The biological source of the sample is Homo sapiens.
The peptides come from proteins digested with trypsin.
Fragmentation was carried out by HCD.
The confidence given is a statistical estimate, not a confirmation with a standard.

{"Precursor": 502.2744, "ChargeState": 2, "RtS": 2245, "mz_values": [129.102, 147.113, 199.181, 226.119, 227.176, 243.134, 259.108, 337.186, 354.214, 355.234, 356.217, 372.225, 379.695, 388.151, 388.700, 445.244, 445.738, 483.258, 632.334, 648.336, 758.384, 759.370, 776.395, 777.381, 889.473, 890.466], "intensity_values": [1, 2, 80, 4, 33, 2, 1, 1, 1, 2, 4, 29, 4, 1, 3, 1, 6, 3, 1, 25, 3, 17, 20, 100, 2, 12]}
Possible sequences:
1. LIQ[+0.9840]FEPQK 0.70
2. LIQFEPQK with an M+1 precursor 0.20
Organism: Homo sapiens
Interpreted peaks for the leading candidate:
777.38: y6
199.18: a2
227.18: b2
372.23: y3
648.34: y5
759.37: y6-H2O
890.47: y7
445.74: y7++
356.22: b3
226.12: int PQ
483.26: y4-H2O
243.13: int IQ[+0.9840]
147.11: y1
129.10: y1-H2O
354.21: y3-H2O
632.33: b5